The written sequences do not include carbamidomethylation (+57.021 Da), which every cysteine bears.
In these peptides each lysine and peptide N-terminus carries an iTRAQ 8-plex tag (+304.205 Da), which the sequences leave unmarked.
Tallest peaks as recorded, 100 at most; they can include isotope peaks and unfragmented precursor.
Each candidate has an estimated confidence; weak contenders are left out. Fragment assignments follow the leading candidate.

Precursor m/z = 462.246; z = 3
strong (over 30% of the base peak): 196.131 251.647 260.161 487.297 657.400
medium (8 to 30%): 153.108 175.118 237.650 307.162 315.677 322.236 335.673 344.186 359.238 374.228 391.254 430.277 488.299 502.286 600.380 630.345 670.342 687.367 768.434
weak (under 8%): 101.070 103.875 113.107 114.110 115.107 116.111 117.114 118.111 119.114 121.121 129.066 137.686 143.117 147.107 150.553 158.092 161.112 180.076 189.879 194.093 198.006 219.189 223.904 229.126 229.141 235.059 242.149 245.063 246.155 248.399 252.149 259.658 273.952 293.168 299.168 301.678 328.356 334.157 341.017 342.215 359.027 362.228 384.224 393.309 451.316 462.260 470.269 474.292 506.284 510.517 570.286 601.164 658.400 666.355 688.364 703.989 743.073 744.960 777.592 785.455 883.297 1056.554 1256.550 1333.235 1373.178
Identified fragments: 175.12 = y1+; 246.16 = y2+; 359.24 = y3+; 430.28 = y4+; 487.30 = y5+; 600.38 = y6+; 657.40 = y7+; 785.46 = y8+; 158.09 = y1-NH3+; 229.13 = y2-NH3+; 342.22 = y3-NH3+; 470.27 = y5-NH3+; 768.43 = y8-NH3+; 502.29 = b2-H3PO4+; 630.35 = b3-H3PO4+; 687.37 = b4-H3PO4+; 129.07 = int(GA); 242.15 = int(LGA); 299.17 = int(QGL); 101.07 = Q immonium; 113.11 = reporter ion; 114.11 = reporter ion; 115.11 = reporter ion; 116.11 = reporter ion; 117.11 = reporter ion; 118.11 = reporter ion; 119.11 = reporter ion; 121.12 = reporter ion; 488.30 = y5+ isotope; 658.40 = y7+ isotope; 688.36 = b4-H3PO4+ isotope
Possible identities: {"S(+79.97)QQGLGALAR": "99%"}
Modifications: phosphorylation on S1; Matched intensity: 52%; Bonds covered: 8 of 9; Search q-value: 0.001; Neutral mass: 1383.716 Da; Residues whose order the peaks leave open: S1-Q2

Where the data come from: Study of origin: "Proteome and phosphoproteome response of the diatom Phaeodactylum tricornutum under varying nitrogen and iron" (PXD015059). The sample is from Phaeodactylum tricornutum. Conditions of this sample: material: cells. Protein digestion was performed with trypsin. Spectrometer: LTQ Orbitrap Velos.